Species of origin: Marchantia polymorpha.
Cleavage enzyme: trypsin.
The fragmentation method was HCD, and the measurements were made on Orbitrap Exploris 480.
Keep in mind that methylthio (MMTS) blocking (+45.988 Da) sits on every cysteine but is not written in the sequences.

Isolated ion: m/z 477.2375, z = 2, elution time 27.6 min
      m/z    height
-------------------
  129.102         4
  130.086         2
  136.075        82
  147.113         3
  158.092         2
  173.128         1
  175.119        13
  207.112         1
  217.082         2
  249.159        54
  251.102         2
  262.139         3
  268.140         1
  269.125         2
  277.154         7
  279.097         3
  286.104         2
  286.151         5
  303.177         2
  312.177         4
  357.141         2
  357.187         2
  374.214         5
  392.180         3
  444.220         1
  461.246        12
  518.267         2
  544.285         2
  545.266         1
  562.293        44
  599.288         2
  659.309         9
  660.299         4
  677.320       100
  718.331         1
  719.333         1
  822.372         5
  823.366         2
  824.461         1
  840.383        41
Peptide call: LYDTSAQR
Match probability: 0.99
Other contenders: n/a
Calculated mass: 952.4614 Da
Cleavages seen: 7 of 7
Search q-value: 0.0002
Protein match: WD repeat-containing protein 74 (AXG93_1842s1160, A0A176WGD3)
Taxon: Marchantia polymorpha
Order taken from the database: none
Assigned peaks: 175.12 y(1) | 303.18 y(2) | 374.21 y(3) | 461.25 y(4) | 562.29 y(5) | 677.32 y(6) | 840.38 y(7) | 277.15 b(2) | 392.18 b(3) | 158.09 y(1)-NH3 | 286.15 y(2)-NH3 | 357.19 y(3)-NH3 | 444.22 y(4)-NH3 | 544.29 y(5)-H2O | 545.27 y(5)-NH3 | 659.31 y(6)-H2O | 660.30 y(6)-NH3 | 822.37 y(7)-H2O | 249.16 a(2) | 217.08 int DT | 251.10 int YD-CO | 279.10 int YD | 136.08 Imm-Y